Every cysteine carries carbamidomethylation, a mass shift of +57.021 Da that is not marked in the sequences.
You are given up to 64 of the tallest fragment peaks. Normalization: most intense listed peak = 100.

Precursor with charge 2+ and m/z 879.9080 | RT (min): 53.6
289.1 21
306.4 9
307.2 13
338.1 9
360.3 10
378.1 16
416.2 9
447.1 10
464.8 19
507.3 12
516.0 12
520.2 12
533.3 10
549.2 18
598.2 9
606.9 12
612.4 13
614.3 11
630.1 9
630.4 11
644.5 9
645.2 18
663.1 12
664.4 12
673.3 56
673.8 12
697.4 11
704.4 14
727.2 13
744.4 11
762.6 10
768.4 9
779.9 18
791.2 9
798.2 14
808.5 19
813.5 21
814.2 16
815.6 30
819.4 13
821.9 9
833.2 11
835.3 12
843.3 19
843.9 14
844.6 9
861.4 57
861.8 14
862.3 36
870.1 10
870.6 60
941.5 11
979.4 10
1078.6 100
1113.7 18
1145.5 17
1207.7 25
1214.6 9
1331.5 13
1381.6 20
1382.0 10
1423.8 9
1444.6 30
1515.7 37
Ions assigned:
289.1: b_2-H2O+
307.2: b_2+
360.3: b_3-H2O+
378.1: b_3+
447.1: b_4-H2O+
614.3: y_6+
663.1: b_6-H2O+
808.5: y_15++
861.4: b_8-H2O+
870.6: prec-H2O++
1078.6: y_10+
1145.5: b_10+
1207.7: y_11+
1331.5: b_12+
1381.6: y_13+
1444.6: b_13+
1515.7: b_14+
Peptide: [Acetyl]-TYASSEPTHEGELAPK (almost certain)
PTMs: acetylation on the N-terminus
Mass error: -5.3 ppm
Matched intensity: 42%
Source protein: PX domain-containing protein (AB1Y20_000838, A0AB34K718)
Species: Prymnesium parvum
Precursor neutral mass: 1757.801 Da
Stretches of unproven order: P7-E10, G11-E12, P15-K16

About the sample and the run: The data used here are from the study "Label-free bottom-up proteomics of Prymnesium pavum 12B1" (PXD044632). The specimen is from Prymnesium parvum. Recorded for this sample: strain: 12B1; material: lyophilized cell pellet; extract: tryptic peptides (urea/SDS lysate). The digest was prepared with trypsin. Instrument: Orbitrap Fusion; fragmentation: CID. Expect fragment mass errors of up to 0.5 m/z.